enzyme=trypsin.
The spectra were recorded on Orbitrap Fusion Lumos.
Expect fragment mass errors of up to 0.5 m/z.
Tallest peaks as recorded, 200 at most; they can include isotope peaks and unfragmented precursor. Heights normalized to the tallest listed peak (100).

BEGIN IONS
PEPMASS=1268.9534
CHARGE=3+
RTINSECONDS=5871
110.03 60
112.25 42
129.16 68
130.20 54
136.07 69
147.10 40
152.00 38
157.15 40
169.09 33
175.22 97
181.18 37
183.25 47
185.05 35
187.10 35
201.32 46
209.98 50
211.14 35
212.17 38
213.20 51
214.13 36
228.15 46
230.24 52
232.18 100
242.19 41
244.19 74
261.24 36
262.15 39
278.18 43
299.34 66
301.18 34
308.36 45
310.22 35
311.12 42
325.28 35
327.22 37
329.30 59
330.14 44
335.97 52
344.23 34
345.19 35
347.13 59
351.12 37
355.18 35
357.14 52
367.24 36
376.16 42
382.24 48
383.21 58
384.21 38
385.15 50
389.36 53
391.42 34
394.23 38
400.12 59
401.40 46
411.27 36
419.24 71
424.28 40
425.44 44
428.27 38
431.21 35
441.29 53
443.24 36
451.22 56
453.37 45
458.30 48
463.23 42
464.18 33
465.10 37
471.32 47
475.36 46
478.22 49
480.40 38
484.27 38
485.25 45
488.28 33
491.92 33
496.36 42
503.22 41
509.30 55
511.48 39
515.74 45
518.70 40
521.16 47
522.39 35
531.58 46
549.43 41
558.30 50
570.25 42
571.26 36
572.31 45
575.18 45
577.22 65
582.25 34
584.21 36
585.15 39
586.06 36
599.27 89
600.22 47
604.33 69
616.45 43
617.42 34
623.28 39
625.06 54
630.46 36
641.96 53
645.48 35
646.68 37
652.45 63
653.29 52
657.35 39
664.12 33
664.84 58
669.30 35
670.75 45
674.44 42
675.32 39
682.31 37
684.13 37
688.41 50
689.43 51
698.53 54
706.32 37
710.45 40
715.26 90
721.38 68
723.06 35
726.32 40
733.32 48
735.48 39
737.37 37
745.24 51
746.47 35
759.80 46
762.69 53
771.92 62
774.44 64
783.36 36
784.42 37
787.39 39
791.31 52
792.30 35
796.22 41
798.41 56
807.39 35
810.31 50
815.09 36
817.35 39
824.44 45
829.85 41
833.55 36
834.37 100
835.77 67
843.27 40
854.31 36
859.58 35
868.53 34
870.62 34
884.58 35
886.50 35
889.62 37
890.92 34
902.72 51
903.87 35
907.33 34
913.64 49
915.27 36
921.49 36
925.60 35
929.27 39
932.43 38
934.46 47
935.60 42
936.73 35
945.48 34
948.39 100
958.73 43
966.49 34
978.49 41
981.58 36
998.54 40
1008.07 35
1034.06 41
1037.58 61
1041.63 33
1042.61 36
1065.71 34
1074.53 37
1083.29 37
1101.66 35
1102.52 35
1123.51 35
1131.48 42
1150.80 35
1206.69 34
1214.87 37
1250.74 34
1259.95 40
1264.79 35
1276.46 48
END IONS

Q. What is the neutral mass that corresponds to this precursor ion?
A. Computed: 3803.838 Da. Method: (m/z − 1.00728) × 3.

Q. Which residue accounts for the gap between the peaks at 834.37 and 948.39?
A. A residue mass of 114.04, that of asparagine (N), matches the observed gap of 114.02.

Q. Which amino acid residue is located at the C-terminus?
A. Arginine (R).

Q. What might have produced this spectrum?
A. VEM(ox)FNHQGALANLTAAINTTTSNIQSLNTEEKDGR (0.99)

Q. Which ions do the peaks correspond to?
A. 110.03 is imm(H); 175.22 is y1; 232.18 is y2; 347.13 is y3; 376.16 is b3; 475.36 is y4; 604.33 is y5; 733.32 is y6; 774.44 is b6; 834.37 is y7; 948.39 is y8

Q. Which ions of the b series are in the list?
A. b3 and b6.

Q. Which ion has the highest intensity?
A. m/z 232.18 is identified as y2, representing the last 2 residues (GR), charge 1+.

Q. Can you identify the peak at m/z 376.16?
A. m/z 376.16 is b3: the first 3 residues (VEM), charge 1+.